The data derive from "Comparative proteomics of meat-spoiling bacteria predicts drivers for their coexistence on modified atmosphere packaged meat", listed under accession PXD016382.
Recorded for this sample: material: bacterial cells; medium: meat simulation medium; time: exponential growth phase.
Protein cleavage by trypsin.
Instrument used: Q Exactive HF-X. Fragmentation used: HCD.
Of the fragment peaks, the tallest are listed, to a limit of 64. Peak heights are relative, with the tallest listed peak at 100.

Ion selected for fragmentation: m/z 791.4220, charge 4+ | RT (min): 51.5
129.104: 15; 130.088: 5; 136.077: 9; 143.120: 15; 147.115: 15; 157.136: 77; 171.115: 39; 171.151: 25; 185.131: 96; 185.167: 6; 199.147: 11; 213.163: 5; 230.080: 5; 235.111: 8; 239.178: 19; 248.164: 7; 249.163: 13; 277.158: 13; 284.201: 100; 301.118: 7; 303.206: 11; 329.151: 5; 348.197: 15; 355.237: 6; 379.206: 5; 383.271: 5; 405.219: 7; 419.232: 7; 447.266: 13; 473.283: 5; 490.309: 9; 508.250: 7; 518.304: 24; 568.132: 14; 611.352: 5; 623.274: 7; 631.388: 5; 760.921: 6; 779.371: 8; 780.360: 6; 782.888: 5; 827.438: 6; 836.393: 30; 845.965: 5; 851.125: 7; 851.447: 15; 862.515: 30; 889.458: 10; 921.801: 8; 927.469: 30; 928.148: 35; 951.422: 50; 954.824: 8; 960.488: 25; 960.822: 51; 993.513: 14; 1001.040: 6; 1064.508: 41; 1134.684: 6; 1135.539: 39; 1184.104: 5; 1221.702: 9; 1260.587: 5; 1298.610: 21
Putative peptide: ALVVNDALDNHFYAVNNASSGKPSYLVGVK
Match probability: 0.90
PTMs: none
Formula: C142H220N38O44
Precursor mass error: +14.0 ppm
Matched intensity: 61%
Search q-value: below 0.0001
Taxon: Carnobacterium divergens
Fragment annotation:
| m/z | ion |
|---|---|
| 147.115 | y1 |
| 303.206 | y3 |
| 862.515 | y8 |
| 1221.702 | y12 |
| 611.352 | y12++ |
| 760.921 | y15++ |
| 845.965 | y17++ |
| 1001.040 | y19++ |
| 1184.104 | y22++ |
| 827.438 | y23+++ |
| 889.458 | y25+++ |
| 927.469 | y26+++ |
| 960.488 | y27+++ |
| 993.513 | y28+++ |
| 185.131 | b2 |
| 284.201 | b3 |
| 383.271 | b4 |
| 129.104 | y1-H2O |
| 130.088 | y1-NH3 |
| 157.136 | a2 |
| 143.120 | internal-AV-CO |
| 171.115 | internal-AV |
| 171.151 | internal-VV-CO |
| 185.167 | internal-LV-CO |
| 199.147 | internal-VV |
| 213.163 | internal-LV |
| 230.080 | internal-ND |
| 235.111 | internal-YA |
| 249.163 | internal-YL-CO |
| 277.158 | internal-YL |
| 301.118 | internal-NDA |
| 329.151 | internal-VND |
| 136.077 | imm Y |
| 960.822 | y27+++ isotope |